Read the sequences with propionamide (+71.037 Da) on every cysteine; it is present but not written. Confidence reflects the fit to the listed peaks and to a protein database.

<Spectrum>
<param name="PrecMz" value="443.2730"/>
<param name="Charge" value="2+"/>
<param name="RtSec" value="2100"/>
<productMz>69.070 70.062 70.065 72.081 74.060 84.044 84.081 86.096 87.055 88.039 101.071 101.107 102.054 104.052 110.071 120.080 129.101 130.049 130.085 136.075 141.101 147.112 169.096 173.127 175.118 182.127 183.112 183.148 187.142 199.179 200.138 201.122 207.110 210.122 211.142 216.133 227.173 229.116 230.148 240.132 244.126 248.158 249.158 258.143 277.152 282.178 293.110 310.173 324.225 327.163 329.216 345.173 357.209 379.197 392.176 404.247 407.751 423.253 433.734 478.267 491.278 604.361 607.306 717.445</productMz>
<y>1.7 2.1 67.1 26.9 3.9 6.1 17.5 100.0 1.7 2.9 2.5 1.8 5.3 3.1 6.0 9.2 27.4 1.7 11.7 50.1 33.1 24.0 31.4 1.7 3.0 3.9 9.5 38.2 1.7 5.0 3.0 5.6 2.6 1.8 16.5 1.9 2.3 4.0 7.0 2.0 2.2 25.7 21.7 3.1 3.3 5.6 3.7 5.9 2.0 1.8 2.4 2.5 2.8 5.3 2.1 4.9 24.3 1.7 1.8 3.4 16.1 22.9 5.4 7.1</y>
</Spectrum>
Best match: APIISGVTK
ID confidence: 0.99
Mods: none
Precursor error: -1.9 ppm
Matched intensity: 76%
Backbone bonds with an ion: 7 of 8
From protein: Tubulin polymerization-promoting protein (TPPP, O94811)
Position in protein: 148-156
Order not shown by the fragments: G6-V7
Assigned peaks:
- 70.065: imm. P
- 72.081: imm. V
- 74.060: imm. T
- 84.081: imm. K-17
- 86.096: imm. L/I
- 101.107: imm. K
- 129.101: y1-18
- 130.085: y1-17
- 141.101: a2
- 147.112: y1
- 169.096: b2
- 173.127: internal IS-28
- 183.112: internal IS-18
- 183.148: internal PI-28
- 199.179: internal II-28
- 201.122: internal IS
- 211.142: internal PI
- 227.173: internal II
- 230.148: y2-18
- 240.132: internal ISG-18
- 244.126: internal SGV
- 248.158: y2
- 258.143: internal ISG
- 282.178: b3
- 324.225: internal PII
- 329.216: y3-18
- 345.173: internal SGVT
- 357.209: internal ISGV
- 404.247: y4
- 407.751: y8^2
- 491.278: y5
- 604.361: y6
- 717.445: y7

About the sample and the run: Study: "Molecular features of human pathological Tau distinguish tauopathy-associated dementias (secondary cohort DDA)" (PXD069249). Sample origin: Homo sapiens. The sample: material: brain tissue, Brodmann area 39; extract: sarkosyl-insoluble fraction; clinical group: progressive supranuclear palsy. The proteins underwent trypsin digestion. MS2 spectra: HCD, acquired on Q Exactive HF.